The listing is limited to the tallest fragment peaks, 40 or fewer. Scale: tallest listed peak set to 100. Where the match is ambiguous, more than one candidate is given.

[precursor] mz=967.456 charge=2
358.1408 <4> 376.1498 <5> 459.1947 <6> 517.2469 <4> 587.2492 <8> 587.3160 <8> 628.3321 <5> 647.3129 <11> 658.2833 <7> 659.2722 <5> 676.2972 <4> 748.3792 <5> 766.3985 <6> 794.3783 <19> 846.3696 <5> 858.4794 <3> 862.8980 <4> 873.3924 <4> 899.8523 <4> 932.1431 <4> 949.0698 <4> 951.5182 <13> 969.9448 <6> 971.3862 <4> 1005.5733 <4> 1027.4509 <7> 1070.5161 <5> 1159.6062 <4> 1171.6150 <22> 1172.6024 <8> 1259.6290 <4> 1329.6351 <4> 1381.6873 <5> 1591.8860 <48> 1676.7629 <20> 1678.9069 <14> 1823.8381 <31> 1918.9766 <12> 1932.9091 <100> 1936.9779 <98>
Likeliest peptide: EM[Oxidation]VTQASTYLFEASQGR
Conf.: 90%
Mods: oxidation on M2 | Molecular formula: C82H128N22O30S | Monoisotopic mass: 1932.8887 Da | Intensity explained: 17% | Bond coverage: 7 of 16 | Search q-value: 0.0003 | Residues whose order the peaks leave open: E1-V3, T4-Q5, S7-T8, E12-R17
Interpreted peaks:
b3-18: 358.14
b3: 376.15
b4-18: 459.19
b5-18: 587.25
y6: 647.31
b6-18: 658.28
b6-17: 659.27
b6: 676.30
y7: 794.38
b8-18: 846.37
b9: 1027.45
y9: 1070.52
y12: 1329.64

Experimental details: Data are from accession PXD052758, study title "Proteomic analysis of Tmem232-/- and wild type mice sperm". Origin (species): Mus musculus. Conditions of this sample: material: sperm from caudal epididymis; time: 8 weeks old; multiplexed genotypes: Tmem232 knockout and wild type. Proteins were digested with trypsin. Measured on timsTOF Pro. Processing: isotope clusters collapsed and converted to charge 1; other peaks left as measured.